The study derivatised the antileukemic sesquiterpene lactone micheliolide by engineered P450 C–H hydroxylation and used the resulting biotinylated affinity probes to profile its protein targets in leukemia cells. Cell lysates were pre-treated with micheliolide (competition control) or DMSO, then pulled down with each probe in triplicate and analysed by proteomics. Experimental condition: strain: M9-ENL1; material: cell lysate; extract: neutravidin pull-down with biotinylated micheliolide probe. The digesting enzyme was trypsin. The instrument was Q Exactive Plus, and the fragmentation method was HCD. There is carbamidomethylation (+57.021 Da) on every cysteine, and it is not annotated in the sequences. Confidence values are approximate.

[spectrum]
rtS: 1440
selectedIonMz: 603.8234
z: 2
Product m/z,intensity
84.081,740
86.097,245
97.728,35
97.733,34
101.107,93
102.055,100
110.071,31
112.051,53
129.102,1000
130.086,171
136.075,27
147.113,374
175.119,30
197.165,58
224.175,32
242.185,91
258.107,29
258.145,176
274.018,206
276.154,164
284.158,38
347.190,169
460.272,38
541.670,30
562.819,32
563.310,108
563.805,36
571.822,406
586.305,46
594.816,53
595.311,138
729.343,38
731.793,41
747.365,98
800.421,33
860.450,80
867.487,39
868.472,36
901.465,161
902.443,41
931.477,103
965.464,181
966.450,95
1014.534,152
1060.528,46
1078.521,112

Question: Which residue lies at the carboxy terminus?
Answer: Lysine, i.e. K.

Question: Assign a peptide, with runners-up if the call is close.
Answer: KLTM[+15.9949]EQIAEK - 0.99

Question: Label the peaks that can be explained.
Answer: immonium K-NH3 (84.081); immonium L/I (86.097); a1 (101.107); immonium E (102.055); y1-H2O (129.102); y1-NH3 (130.086); y1 (147.113); b2-H2O (224.175); b2 (242.185); y2-H2O (258.145); y2 (276.154); y3 (347.190); y4 (460.272); p-CH4SO++ (571.822); p-H2O++ (594.816); p-NH3++ (595.311); b6 (747.365); b7 (860.450); b8-CH4SO (867.487); b8 (931.477); y8 (965.464); y9-CH4SO (1014.534); b9 (1060.528)

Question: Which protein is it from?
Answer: DNA-directed RNA polymerase II subunit RPB1 (POLR2A, P24928), residues 1225 to 1234.